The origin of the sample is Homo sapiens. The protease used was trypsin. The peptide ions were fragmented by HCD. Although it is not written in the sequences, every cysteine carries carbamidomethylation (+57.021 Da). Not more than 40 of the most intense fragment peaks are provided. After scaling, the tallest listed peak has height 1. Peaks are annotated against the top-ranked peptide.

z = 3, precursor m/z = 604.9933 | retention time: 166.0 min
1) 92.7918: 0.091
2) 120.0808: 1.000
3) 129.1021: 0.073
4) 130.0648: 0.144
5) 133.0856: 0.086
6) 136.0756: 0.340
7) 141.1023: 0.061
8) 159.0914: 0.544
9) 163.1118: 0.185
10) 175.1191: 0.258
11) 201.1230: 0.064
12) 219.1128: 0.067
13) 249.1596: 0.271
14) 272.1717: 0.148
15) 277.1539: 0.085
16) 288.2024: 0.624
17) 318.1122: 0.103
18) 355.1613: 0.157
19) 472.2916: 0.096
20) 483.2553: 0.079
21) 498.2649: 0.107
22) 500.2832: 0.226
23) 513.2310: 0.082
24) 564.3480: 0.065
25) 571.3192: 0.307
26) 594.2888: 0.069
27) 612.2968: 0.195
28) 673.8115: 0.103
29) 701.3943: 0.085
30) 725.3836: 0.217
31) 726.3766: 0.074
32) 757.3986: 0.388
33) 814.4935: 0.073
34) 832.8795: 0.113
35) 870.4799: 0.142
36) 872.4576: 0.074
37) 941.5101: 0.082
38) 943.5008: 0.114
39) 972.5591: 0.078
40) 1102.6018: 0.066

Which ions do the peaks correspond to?
175.1191 [y1 +R], 288.2024 [y2 +L], 500.2832 [y4 +PD], 571.3192 [y5 +A], 757.3986 [y6 +W], 870.4799 [y7 +L], 355.1613 [b4], 513.2310 [b6 +TG], 612.2968 [b7 +V], 725.3836 [b8 +L], 872.4576 [b9 +F], 483.2553 [y4-NH3], 594.2888 [b7-H2O], 141.1023 [a2], 219.1128 [int. FA], 120.0808 [imm(F)], 159.0914 [imm(W)]

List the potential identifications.
1) PAADTGVLFALWAPDLR (confidence 99%)